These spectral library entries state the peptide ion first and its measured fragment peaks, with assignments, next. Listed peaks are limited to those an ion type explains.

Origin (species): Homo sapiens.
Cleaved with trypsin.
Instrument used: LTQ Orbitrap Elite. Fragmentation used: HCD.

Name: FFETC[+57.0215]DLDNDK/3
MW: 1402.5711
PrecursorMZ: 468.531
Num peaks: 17
120.081 100 imm F
129.102 31 y1-H2O
130.086 15 y1-NH3
133.043 25 imm C(cam)
147.112 27 y1
262.139 28 y2
267.150 51 a2
295.142 31 b2
359.156 11 y3-NH3
376.180 28 y3
378.165 29 FET internal
424.188 19 b3
474.186 8 y4-NH3
491.207 65 y4
525.236 9 b4
604.289 26 y5
719.321 16 y6
Posterior probability: 0.99